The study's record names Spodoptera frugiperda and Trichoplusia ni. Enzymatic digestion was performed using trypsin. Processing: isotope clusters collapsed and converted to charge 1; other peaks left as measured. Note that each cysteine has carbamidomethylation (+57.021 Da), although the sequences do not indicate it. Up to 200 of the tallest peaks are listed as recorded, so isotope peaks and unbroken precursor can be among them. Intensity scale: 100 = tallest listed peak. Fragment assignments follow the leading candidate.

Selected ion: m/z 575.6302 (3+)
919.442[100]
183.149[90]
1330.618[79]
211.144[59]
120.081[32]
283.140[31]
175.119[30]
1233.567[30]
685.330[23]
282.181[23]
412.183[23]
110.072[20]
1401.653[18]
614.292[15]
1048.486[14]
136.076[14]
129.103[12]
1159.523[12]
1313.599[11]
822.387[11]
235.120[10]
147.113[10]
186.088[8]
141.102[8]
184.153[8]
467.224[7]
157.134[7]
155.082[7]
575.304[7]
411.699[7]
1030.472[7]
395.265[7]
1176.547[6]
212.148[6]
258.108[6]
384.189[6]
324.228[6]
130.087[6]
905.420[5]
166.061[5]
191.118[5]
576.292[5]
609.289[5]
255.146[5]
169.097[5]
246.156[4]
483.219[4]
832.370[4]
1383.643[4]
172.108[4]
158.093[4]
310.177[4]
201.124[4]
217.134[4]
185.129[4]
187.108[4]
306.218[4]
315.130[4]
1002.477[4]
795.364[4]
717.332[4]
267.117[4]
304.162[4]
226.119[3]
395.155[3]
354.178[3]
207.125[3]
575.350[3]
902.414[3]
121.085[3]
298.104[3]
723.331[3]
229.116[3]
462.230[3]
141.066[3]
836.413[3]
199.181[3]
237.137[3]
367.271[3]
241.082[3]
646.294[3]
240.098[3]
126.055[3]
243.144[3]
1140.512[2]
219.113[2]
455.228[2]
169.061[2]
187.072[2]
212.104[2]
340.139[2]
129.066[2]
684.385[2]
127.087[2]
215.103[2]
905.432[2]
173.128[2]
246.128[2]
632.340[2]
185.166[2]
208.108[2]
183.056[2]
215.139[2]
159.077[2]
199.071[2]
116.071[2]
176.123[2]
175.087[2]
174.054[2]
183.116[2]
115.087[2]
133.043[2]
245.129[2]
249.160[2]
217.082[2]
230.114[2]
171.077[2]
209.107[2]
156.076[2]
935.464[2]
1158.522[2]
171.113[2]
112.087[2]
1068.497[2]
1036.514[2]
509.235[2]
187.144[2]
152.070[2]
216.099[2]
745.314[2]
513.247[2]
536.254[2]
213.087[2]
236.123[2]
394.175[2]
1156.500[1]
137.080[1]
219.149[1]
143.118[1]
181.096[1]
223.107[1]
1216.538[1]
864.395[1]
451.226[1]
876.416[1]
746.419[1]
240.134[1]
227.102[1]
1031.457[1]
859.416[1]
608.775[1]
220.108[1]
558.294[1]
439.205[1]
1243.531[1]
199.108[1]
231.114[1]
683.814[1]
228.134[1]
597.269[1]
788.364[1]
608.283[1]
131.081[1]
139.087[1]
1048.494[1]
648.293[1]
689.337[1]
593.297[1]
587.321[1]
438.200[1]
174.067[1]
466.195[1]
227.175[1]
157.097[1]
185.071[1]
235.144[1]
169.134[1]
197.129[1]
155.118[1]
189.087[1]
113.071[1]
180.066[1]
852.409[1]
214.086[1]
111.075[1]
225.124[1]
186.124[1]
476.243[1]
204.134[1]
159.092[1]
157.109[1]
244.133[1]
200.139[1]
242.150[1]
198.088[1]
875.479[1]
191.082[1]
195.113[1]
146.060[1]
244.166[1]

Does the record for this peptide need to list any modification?
No, none to report.

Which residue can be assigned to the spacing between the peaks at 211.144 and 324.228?
It works out to 113.084, which fits leucine or isoleucine (L/I) (residue mass 113.084).

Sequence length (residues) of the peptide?
Its length is 15 residues.

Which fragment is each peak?
110.072 is H immonium | 111.075 is H immonium M+1 | 112.087 is R-NH3 immonium | 120.081 is F immonium | 121.085 is F immonium M+1 | 127.087 is int PG-CO | 136.076 is Y immonium | 137.080 is Y immonium M+1 | 141.102 is int AP-CO | 155.082 is int PG | 157.109 is y(1)-H2O | 157.134 is int IA-CO | 158.093 is y(1)-NH3 | 169.097 is int AP | 175.119 is y(1) | 176.123 is y(1) M+1 | 183.149 is a(2) | 184.153 is a(2) M+1 | 185.129 is int IA | 186.088 is int GQ | 191.118 is int AF-CO | 199.108 is int EP-CO | 207.125 is int PH-CO | 211.144 is b(2) | 212.148 is b(2) M+1 | 219.113 is int AF | 226.119 is int APG | 227.102 is int EP | 230.114 is int QE-CO | 235.120 is int PH | 236.123 is int PH M+1 | 240.098 is int QE-H2O | 258.108 is int QE | 282.181 is int PIA | 283.140 is int PGQ | 304.162 is y(2) | 306.218 is b(3)-H2O | 315.130 is int GQE | 324.228 is b(3) | 354.178 is int APGQ | 367.271 is a(4) | 395.265 is b(4) | 411.699 is y(6)++ | 412.183 is int PGQE | 467.224 is y(3) | 509.235 is int PGQEP | 597.269 is y(4)-NH3 | 608.283 is y(10)-H2O++ | 608.775 is y(10)-NH3++ | 614.292 is y(4) | 646.294 is int PGQEPH | 685.330 is y(5) | 822.387 is y(6) | 902.414 is y(7)-NH3 | 919.442 is y(7) | 1030.472 is y(8)-H2O | 1031.457 is y(8)-NH3 | 1048.486 is y(8) | 1159.523 is y(9)-NH3 | 1176.547 is y(9) | 1216.538 is y(10)-NH3 | 1233.567 is y(10) | 1313.599 is y(11)-NH3 | 1330.618 is y(11) | 1383.643 is y(12)-H2O | 1401.653 is y(12)

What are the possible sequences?
LPIAPGQEPHAFYER
Estimated confidence: very high
Could also be: none in contention

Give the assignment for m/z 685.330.
mz=685.330; ion=y(5); description=the last 5 residues (AFYER), charge 1+

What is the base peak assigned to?
You are looking at y(7) at m/z 919.442, which corresponds to the last 7 residues (PHAFYER), charge 1+.

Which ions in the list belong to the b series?
b2, b3 and b4.